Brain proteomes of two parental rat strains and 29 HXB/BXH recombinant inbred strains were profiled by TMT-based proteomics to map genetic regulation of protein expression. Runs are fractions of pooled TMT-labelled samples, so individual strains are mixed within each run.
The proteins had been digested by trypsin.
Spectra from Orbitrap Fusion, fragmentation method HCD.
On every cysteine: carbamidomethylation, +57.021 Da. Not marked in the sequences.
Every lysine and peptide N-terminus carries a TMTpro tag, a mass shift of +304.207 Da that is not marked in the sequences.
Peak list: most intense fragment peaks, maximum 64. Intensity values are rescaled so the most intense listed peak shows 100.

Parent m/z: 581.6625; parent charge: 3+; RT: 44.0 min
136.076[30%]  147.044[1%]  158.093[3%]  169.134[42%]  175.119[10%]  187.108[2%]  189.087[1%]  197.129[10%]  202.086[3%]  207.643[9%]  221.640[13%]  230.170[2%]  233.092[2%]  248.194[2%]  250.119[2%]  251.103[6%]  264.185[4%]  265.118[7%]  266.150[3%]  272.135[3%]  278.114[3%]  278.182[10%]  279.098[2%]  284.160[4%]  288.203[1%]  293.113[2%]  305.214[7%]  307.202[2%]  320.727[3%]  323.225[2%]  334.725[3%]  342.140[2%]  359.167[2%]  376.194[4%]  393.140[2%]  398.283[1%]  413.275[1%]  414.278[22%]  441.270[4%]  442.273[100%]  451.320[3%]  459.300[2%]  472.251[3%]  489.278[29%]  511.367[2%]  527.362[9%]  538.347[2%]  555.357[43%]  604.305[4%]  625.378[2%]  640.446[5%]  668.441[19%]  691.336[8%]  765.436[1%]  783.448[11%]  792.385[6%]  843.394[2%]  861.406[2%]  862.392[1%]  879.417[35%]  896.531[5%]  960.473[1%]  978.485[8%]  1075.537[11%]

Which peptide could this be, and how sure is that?
HLLPVSTSDLSNR
Posterior probability: 99%

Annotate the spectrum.
m/z 175.119: y1+
m/z 376.194: y3+
m/z 489.278: y4+
m/z 604.305: y5+
m/z 691.336: y6+
m/z 792.385: y7+
m/z 879.417: y8+
m/z 978.485: y9+
m/z 1075.537: y10+
m/z 442.273: b1+
m/z 221.640: b1++
m/z 555.357: b2+
m/z 278.182: b2++
m/z 668.441: b3+
m/z 334.725: b3++
m/z 158.093: y1-NH3+
m/z 272.135: y2-NH3+
m/z 359.167: y3-NH3+
m/z 472.251: y4-NH3+
m/z 861.406: y8-H2O+
m/z 862.392: y8-NH3+
m/z 960.473: y9-H2O+
m/z 414.278: a1+
m/z 527.362: a2+
m/z 640.446: a3+
m/z 169.134: int(PV-CO)
m/z 187.108: int(VS)
m/z 189.087: int(ST)
m/z 197.129: int(PV)
m/z 266.150: int(PVS-H2O)
m/z 284.160: int(PVS)
m/z 305.214: tag ion

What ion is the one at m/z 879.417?
The ion at m/z 879.417 is y8+, corresponding to the last 8 residues (STSDLSNR), charge 1+.

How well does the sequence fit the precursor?
Calc. m/z 581.6622, error +0.5 ppm.

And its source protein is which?
Solute carrier family 35 member E1 (Slc35e1, P0C6B1), residues 346 to 358; the same sequence is also encoded elsewhere (other genes: 1).